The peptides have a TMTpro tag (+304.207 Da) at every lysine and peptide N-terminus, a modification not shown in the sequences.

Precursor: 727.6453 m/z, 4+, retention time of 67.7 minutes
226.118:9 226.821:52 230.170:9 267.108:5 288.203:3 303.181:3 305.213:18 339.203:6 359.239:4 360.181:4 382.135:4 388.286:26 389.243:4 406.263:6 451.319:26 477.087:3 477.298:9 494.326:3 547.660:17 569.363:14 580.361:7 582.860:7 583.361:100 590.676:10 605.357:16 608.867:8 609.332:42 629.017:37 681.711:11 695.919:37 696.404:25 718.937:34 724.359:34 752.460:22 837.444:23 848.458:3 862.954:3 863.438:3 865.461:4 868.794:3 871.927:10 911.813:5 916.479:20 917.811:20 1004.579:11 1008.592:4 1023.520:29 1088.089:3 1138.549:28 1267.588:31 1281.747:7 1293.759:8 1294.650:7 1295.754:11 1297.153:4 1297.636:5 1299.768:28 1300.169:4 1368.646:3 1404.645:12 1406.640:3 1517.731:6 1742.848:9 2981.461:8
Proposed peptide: TAQQKPQLHEDWIDSYALR
P(correct): 99%
Chemical formula: C118[13C]14H205N31[15N]4O38 | Error: -0.5 ppm | Explained intensity: 57% | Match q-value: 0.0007 | Organism: Bdellovibrio bacteriovorus | Neutral mass: 2906.552 Da | Order not shown by the fragments: P6-Q7, S15-Y16
Peaks accounted for: 226.118 int. PQ; 267.108 int. HE; 288.203 y2; 305.213 cleaved tag; 339.203 int. PQL; 359.239 y3; 382.135 int. HED; 406.263 b1; 477.298 b2; 547.660 b9³⁺; 583.361 b5²⁺; 590.676 b10³⁺; 605.357 b3; 609.332 y5; 629.017 b11³⁺; 695.919 b7²⁺; 724.359 y6; 752.460 b8²⁺; 837.444 y7; 871.927 y14²⁺; 911.813 b18³⁺; 1023.520 y8; 1088.089 y15²⁺; 1138.549 y9; 1267.588 y10; 1404.645 y11; 1517.731 y12; 1742.848 y14

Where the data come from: Proteolytic enzyme: trypsin. Acquisition instrument: Orbitrap Fusion Lumos.